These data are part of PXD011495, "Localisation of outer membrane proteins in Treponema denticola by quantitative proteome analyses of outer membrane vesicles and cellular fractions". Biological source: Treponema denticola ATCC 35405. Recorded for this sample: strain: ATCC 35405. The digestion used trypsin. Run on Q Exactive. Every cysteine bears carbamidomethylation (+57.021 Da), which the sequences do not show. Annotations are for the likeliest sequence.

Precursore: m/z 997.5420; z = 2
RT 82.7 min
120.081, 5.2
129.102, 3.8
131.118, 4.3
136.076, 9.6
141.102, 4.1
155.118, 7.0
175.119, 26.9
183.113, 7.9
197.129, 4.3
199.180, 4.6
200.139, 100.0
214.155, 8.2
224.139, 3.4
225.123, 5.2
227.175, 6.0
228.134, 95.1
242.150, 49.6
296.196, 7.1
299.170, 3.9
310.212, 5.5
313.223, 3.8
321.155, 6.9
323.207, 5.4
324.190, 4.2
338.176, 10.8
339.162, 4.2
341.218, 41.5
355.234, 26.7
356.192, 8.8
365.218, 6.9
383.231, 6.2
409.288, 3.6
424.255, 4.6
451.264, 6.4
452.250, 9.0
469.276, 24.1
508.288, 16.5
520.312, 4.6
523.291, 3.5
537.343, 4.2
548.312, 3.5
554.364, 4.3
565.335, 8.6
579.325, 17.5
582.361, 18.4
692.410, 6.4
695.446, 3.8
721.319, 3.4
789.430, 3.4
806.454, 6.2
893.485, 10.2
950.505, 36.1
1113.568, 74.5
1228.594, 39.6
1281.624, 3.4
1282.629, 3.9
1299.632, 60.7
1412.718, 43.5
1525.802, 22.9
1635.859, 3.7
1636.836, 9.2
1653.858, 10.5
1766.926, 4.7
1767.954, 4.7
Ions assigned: 175.119 -> y1 | 451.264 -> y3 | 508.288 -> y4 | 579.325 -> y5 | 692.410 -> y6 | 806.454 -> y7 | 893.485 -> y8 | 950.505 -> y9 | 1113.568 -> y10 | 1228.594 -> y11 | 1299.632 -> y12 | 1412.718 -> y13 | 1525.802 -> y14 | 1653.858 -> y15 | 228.134 -> b2 | 341.218 -> b3 | 469.276 -> b4 | 582.361 -> b5 | 695.446 -> b6 | 321.155 -> y2-17 | 789.430 -> y7-17 | 1281.624 -> y12-18 | 1635.859 -> y15-18 | 1636.836 -> y15-17 | 323.207 -> b3-18 | 324.190 -> b3-17 | 452.250 -> b4-17 | 565.335 -> b5-17 | 200.139 -> a2 | 313.223 -> a3 | 554.364 -> a5 | 199.180 -> II-28 internal | 214.155 -> IQ-28 internal | 227.175 -> II internal | 242.150 -> IQ internal | 299.170 -> NIA internal | 355.234 -> IIQ internal | 356.192 -> NIAG internal | 136.076 -> immonium Y | 1282.629 -> y12-18 isotope
Match: NIIQLLADYGSNIAGLYR
Match confidence: near certain
Modified residues: none
Molecular formula: C90H144N24O27
Precursor mass error: +3.1 ppm
Bonds covered: 15 of 17
Source protein: Phosphoribosyl transferase domain protein (TDE_1612, Q73M97)
Protein positions: 323-340
Residues the ladder does not order: N1-I2, L16-Y17